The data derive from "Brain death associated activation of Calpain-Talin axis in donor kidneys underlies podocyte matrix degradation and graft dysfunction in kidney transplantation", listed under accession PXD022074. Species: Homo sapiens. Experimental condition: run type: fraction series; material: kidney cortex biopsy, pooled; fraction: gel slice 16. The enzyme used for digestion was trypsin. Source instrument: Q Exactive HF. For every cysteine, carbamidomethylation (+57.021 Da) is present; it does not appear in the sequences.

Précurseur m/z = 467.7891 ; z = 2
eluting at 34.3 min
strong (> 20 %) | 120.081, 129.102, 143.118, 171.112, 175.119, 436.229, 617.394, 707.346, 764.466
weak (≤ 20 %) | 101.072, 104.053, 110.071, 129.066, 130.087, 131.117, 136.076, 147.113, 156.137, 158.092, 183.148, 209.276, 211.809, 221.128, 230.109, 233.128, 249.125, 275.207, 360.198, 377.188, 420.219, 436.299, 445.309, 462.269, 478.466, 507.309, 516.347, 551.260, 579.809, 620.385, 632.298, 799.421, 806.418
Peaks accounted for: 129.102 is y(1)-H2O; 143.118 is a(2); 120.081 is immonium F; 764.466 is y(7); 617.394 is y(6); 171.112 is b(2); 516.347 is y(5); 130.087 is y(1)-NH3; 147.113 is y(1); 275.207 is y(2); 129.066 is internal AG; 101.072 is internal AG-CO; 445.309 is y(4)
Putative IDs:
1. GIFTAGLKK 0.99
Elemental formula: C44H75N11O11
Precursor mass error: -1.2 ppm
Share of listed intensity explained: 60%
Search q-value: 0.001
Stretches of unproven order: G1-I2, G6-L7